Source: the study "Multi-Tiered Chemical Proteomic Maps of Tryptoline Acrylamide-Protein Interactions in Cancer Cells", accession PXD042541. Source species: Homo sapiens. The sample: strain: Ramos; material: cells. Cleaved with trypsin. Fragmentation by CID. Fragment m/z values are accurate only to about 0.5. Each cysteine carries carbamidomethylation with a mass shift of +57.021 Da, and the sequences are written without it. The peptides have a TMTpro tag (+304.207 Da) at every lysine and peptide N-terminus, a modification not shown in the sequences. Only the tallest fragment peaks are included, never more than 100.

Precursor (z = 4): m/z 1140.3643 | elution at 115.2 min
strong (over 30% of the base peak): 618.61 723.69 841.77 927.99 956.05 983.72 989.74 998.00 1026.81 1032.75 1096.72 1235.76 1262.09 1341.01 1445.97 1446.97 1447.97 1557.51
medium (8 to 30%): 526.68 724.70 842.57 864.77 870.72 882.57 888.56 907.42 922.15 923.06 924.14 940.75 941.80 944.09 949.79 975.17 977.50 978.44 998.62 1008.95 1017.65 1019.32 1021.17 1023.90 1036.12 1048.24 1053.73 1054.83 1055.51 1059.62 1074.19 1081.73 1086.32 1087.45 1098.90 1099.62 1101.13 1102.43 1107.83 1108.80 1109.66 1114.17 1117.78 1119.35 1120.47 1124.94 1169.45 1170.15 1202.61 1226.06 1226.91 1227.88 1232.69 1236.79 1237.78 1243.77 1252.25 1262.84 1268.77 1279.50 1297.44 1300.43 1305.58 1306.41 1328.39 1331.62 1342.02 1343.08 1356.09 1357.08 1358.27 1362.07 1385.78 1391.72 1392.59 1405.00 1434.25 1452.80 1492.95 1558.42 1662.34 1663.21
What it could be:
  VGGTKPAGGDFGEVLN(deam)SAANASATTTEPLPEKTQESL [low, 40%]
  VGGTKPAGGDFGEVLNSAAN(deam)ASATTTEPLPEKTQESL [very low, 30%]
  anything else [very low, 30%]
Neutral mass: 4557.428 Da
Peak identities (best match): y8^2 (618.61), y10^2 (723.69), b15^2 (998.00), b20^2 (1226.91), y8 (1235.76), y8+i (1236.79), b21^2 (1262.09), b23^2 (1341.01), b24^2 (1391.72), y10 (1445.97), y10+i (1446.97), b26^2 (1492.95), b27^2 (1557.51), b29^2 (1662.34)